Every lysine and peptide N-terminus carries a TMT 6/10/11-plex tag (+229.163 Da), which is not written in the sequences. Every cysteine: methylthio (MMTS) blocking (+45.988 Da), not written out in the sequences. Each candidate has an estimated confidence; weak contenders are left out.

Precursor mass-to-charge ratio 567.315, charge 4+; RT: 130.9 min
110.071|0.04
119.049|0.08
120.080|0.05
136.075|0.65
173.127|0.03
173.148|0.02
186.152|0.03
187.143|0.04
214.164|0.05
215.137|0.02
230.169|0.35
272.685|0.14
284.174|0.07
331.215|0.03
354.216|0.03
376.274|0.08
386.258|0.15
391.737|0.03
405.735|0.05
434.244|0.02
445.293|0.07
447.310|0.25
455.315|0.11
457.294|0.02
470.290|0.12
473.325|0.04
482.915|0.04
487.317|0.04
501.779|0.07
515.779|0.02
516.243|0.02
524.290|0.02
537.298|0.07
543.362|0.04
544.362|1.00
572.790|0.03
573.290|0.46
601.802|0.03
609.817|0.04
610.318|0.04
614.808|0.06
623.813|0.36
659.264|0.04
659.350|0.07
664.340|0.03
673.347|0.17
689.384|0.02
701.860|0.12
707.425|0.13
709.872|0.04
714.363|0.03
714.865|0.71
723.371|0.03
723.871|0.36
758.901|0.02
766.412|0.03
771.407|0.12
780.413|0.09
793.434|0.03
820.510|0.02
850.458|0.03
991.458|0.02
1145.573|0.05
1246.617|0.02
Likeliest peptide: TRPPEGYDTVTLYPKA
Probability: 0.99
Mods: only the fixed ones
Formula: C98[13C]8H166N22[15N]2O30
Explained intensity: 79%
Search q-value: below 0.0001
Precursor neutral mass: 2265.231 Da
Stretches of unproven order: P3-E5, K15-A16
Peak identities:
447.310 → y2 +KA
544.362 → y3 +P
272.685 → y3++
707.425 → y4 +Y
354.216 → y4++
820.510 → y5 +L
331.215 → b1 +T
487.317 → b2 +R
405.735 → b5++ +PPE
434.244 → b6++ +G
515.779 → b7++ +Y
1145.573 → b8 +D
573.290 → b8++
1246.617 → b9 +T
623.813 → b9++
673.347 → b10++ +V
723.871 → b11++ +T
780.413 → b12++ +L
470.290 → b2-NH3
284.174 → b3-NH3++
793.434 → b5-NH3
850.458 → b6-NH3
614.808 → b9-H2O++
664.340 → b10-H2O++
714.865 → b11-H2O++
771.407 → b12-H2O++
187.143 → TL-CO internal
215.137 → TL internal
455.315 → PK internal
659.264 → PPEGYD internal
136.075 → immonium Y
230.169 → intact tag

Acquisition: Organisms in this study: Mus musculus and Rattus norvegicus. Digestion of the proteins employed trypsin. MS used: Q Exactive HF.